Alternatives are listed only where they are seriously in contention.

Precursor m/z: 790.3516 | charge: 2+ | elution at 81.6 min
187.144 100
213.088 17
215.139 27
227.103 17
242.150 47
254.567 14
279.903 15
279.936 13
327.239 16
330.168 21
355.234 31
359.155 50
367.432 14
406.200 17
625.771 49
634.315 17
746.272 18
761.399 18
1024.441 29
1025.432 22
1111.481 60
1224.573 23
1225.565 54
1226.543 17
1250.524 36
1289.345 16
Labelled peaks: 187.144 -> a2, 213.088 -> DP internal, 215.139 -> b2, 227.103 -> PE internal, 330.168 -> b3, 359.155 -> y3, 625.771 -> y10²⁺, 634.315 -> y5, 1024.441 -> y8, 1250.524 -> y10
Likeliest peptide: TIDPETC[+57.0215]EFKPQD, probability 90%
Modifications: carbamidomethylation on C7 | Molecular formula: C67H102N16O26S | Error: +0.9 ppm | Matched intensity: 48% | Backbone bonds with an ion: 5 of 12 | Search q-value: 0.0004 | From protein: Succinyl-CoA ligase alpha subunit (sucD1, O67729) | Order not fixed by the main ion series: T1-I2, P4-E5, T6-E8, F9-K10, P11-D13

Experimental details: Sample organism: Aquifex aeolicus. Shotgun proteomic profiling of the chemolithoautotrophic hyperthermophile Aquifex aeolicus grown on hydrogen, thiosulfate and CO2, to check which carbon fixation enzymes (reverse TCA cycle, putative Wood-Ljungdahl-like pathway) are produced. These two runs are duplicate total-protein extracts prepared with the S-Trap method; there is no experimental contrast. Experimental condition: strain: VF5; material: cells; medium: SME mineral medium with H2/CO2 and thiosulfate; time: late exponential phase; extract: soluble fraction. The proteins underwent trypsin digestion. Precursors were fragmented using HCD; instrument: Q Exactive.